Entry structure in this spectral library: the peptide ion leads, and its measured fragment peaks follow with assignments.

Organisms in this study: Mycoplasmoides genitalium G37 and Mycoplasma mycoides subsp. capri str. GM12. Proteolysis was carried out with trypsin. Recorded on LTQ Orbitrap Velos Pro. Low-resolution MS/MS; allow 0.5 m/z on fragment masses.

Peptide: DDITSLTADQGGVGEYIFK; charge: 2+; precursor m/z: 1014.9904
570.3	31	?
570.3	37	y4
570.4	23	?
627.3	28	b6-H2O
756.3	45	?
756.3	58	?
756.4	55	?
756.5	67	y6
756.6	40	?
781.3	23	?
799.4	23	b8-H2O
799.5	23	?
843.5	22	y16²⁺
912.4	26	?
912.5	50	?
912.6	54	y8
969.4	53	?
969.5	81	y9
969.6	60	?
969.7	50	?
983.1	24	?
997.0	38	?
997.5	70	?
997.6	52	?
1067.5	33	?
1097.5	38	y10
1097.6	35	?
1137.6	25	?
1187.7	39	?
1212.5	42	?
1212.6	82	?
1212.7	87	y11
1212.8	40	?
1212.9	26	?
1255.6	36	b13-H2O
1255.7	28	?
1273.6	42	?
1273.7	51	b13
1283.5	33	?
1283.7	46	?
1283.8	78	y12
1283.9	38	?
1384.6	44	?
1384.7	91	?
1384.8	100	y13
1384.9	54	?
1384.9	32	?
1387.7	22	?
1497.9	22	y14
1622.9	26	b16
1685.9	41	y16
1735.7	30	b17
1736.0	28	?
1779.9	29	?
1852.9	48	?
1853.0	51	?
1882.9	36	b18
1883.0	29	?
1958.0	53	?
1991.9	64	?
2409.2	33	?
2767.0	34	?
3122.9	46	?
3123.1	25	?
Estimated probability: 0.99

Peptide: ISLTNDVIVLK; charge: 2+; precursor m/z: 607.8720
296.2	8	b3-H2O
359.3	10	?
359.3	11	y3
472.3	9	?
472.4	10	y4
571.4	9	y5
571.5	9	?
590.4	12	?
598.8	13	?
598.9	19	prec-H2O²⁺
686.5	10	y6
780.0	8	?
800.4	27	?
800.5	38	?
800.6	39	y7
800.7	29	?
800.8	15	?
838.5	9	b8-H2O
838.6	9	?
885.5	13	?
885.6	13	?
901.4	9	?
901.4	20	?
901.5	41	?
901.6	63	y8
901.7	60	?
901.8	36	?
901.9	16	?
937.6	10	b9-H2O
937.7	10	?
952.6	9	?
955.6	11	b9
955.7	10	?
996.5	14	?
996.7	23	y9-H2O
996.8	21	?
1014.3	8	?
1014.5	58	?
1014.6	40	?
1014.7	100	y9
1014.8	38	?
1014.9	55	?
1015.0	14	?
1083.7	15	y10-H2O
1083.8	15	?
1101.6	9	?
1101.7	19	?
1101.8	23	y10
1101.9	19	?
1101.9	10	?
1178.8	25	?
1179.0	19	?
1179.5	12	?
1179.7	26	?
1197.0	20	?
1539.0	16	?
1539.2	15	?
1539.4	11	?
1599.7	19	?
1615.0	8	?
1802.9	11	?
1803.0	9	?
2027.9	18	?
2202.0	10	?
Estimated probability: 0.99

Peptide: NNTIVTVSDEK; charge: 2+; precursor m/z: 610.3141
229.1	6	b2
312.1	8	b3-H2O
330.2	6	b3
409.2	8	?
425.3	20	b4-H2O
426.3	5	?
443.4	11	b4
463.3	9	?
478.2	19	y4
480.4	10	?
487.4	6	?
497.4	7	?
517.4	6	?
524.4	13	b5-H2O
525.4	6	?
536.5	10	?
545.7	6	?
557.1	17	?
557.9	9	?
567.4	9	?
569.7	17	?
573.5	7	?
575.4	8	?
577.4	12	y5
578.5	24	?
582.0	15	?
582.9	55	?
584.1	6	?
587.4	11	?
588.4	12	?
591.5	23	?
592.6	54	?
593.4	51	?
594.5	7	?
595.5	6	?
597.8	7	?
601.2	100	prec-H2O²⁺
601.9	30	?
634.4	12	?
678.4	20	y6
679.5	8	y6 M+1
724.6	7	?
725.7	8	?
735.6	8	?
742.5	6	b7
762.5	7	?
777.5	66	y7
778.5	22	y7 M+1
784.6	6	?
830.7	7	?
841.3	6	?
842.3	5	?
875.6	6	?
880.6	22	?
890.6	35	y8
891.6	17	y8 M+1
919.6	6	?
959.7	8	?
973.8	6	?
974.7	6	?
976.7	6	?
977.6	13	?
991.7	22	y9
992.8	13	y9 M+1
Estimated probability: 0.99

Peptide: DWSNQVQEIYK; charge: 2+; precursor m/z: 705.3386
302.1	18	b2
302.2	18	?
310.2	17	y2
552.3	19	?
552.3	32	y4
552.4	22	?
631.3	21	?
631.3	22	b5
660.3	16	?
660.4	17	?
680.3	33	?
680.4	63	?
680.5	65	y5
680.6	31	?
730.3	19	b6
730.4	18	?
779.4	33	?
779.5	48	y6
779.6	36	?
779.7	14	?
864.5	16	?
907.5	17	y7
907.6	17	?
947.4	16	?
947.5	41	?
947.6	43	?
947.7	25	?
987.6	14	b8
1004.5	17	?
1004.6	28	y8-NH3
1004.7	25	?
1004.8	14	?
1021.5	16	?
1021.6	37	?
1021.7	45	y8
1021.8	27	?
1083.6	15	b9-NH3
1090.5	21	?
1090.7	24	y9-H2O
1093.6	28	?
1093.7	25	?
1100.6	24	?
1100.7	28	b9
1100.8	14	?
1108.5	49	?
1108.6	72	?
1108.7	100	y9
1108.8	69	?
1108.9	39	?
1180.7	15	?
1180.8	14	?
1245.7	15	b10-H2O
1252.5	15	?
1252.7	28	?
1252.8	20	?
1261.3	15	?
1263.7	21	b10
1263.8	20	?
1372.8	18	?
1374.7	44	?
1374.8	58	?
1375.0	38	?
2041.9	17	?
2214.9	28	?
Estimated probability: 0.99